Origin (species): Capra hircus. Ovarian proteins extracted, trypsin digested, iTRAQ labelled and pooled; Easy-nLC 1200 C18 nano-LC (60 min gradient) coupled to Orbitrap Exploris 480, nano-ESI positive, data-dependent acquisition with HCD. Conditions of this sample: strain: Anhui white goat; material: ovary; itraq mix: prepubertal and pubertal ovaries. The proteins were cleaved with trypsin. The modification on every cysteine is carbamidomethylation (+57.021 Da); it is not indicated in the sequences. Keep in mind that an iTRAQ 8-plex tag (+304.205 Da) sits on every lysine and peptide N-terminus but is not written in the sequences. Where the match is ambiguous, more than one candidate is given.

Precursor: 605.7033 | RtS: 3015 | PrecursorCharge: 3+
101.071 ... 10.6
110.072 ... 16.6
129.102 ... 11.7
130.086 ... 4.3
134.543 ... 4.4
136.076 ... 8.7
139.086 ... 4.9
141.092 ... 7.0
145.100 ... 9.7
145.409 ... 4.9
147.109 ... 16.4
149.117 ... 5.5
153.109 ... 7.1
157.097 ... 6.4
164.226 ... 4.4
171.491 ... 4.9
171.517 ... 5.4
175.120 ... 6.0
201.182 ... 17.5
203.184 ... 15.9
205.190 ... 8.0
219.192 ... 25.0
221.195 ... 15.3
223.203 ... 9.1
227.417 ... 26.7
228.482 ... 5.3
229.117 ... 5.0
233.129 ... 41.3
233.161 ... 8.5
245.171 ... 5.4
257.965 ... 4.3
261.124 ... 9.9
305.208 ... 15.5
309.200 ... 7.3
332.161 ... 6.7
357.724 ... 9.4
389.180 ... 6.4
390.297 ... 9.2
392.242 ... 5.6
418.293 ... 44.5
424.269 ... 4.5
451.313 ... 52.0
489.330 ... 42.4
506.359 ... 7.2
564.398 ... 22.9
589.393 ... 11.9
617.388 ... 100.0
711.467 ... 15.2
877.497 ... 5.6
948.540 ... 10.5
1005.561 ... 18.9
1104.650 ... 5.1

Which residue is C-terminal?
Lysine [K].

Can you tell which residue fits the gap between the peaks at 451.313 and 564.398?
Gap 113.085: leucine or isoleucine (L/I), residue mass 113.084.

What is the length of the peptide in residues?
Peptide length = 11 residues.

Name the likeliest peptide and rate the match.
- LAQPYAGVFLK (very strong)

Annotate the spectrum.
451.313: y1
564.398: y2
711.467: y3
418.293: b1
489.330: b2
617.388: b3
877.497: b5
948.540: b6
1005.561: b7
390.297: a1
589.393: a3
129.102: internal GV-CO
157.097: internal GV
233.129: internal PY-CO
261.124: internal PY
389.180: internal QPY
101.071: Q immonium
136.076: Y immonium
305.208: intact tag

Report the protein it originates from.
Lon protease homolog, mitochondrial (LONP1, A0A8C2PBZ7), residues 205 to 215.